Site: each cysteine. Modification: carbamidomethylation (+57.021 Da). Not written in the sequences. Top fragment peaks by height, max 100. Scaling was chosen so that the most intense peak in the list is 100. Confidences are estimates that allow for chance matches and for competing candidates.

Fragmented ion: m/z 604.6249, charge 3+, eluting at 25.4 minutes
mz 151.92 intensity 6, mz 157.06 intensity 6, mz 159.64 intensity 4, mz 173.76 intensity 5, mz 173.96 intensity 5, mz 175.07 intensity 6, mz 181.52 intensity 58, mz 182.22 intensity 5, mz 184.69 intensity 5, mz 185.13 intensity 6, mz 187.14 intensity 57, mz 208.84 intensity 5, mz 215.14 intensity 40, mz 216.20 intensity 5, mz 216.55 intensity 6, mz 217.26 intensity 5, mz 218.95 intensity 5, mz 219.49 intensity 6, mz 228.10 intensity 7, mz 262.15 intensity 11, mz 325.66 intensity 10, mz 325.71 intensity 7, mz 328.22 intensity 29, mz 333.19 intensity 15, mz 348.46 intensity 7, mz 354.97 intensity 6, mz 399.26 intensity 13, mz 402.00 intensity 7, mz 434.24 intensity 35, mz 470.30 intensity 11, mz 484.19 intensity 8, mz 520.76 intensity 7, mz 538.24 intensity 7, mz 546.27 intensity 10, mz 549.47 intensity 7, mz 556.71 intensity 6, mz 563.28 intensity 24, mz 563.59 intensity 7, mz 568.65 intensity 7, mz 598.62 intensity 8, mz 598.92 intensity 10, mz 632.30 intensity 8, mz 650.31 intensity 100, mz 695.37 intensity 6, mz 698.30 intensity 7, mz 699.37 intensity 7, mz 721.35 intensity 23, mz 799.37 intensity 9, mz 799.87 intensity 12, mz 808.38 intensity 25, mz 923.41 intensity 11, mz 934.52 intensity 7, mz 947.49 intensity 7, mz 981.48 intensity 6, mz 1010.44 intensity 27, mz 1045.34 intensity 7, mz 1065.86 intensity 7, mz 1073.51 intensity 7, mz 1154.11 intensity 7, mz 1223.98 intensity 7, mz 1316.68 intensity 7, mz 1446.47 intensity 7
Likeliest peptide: TLLAASSSASDSASETASR
Reliability: almost certain
Lower-ranked matches: none found
Chemical formula: C71H122N22O33
Precursor mass error: -0.9 ppm
Bonds covered: 13 of 18
Measured neutral mass: 1810.853 Da
Order taken from the database: T1-L2, S6-A9, S18-R19
What each peak is: 262.15 y2, 333.19 y3, 434.24 y4, 563.28 y5, 650.31 y6, 325.66 y6++, 721.35 y7, 808.38 y8, 923.41 y9, 1010.44 y10, 799.37 y17++, 215.14 b2, 328.22 b3, 399.26 b4, 470.30 b5, 632.30 y6-H2O, 698.30 y15-H2O++, 1073.51 b12-H2O, 187.14 a2, 598.62 p-H2O+++, 157.06 internal-SS-H2O, 175.07 internal-SS, 185.13 internal-LA, 799.87 y17++ isotope

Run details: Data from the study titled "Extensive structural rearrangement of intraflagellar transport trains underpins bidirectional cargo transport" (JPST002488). Species of origin: Chlamydomonas reinhardtii. Experimental condition: strain: CC-4422 (dhc1b-3, mt+); genotype: dhc1b-3 temperature-sensitive dynein-2 heavy chain mutant; material: cilia; treatment: 34 °C for 10 hours, in situ DSSO cross-linking; medium: Tris-acetate-phosphate (TAP); extract: DSSO cross-linked peptides, size exclusion chromatography fraction; fraction: SEC C4. Protease used: trypsin. The peptides were measured on Orbitrap Eclipse.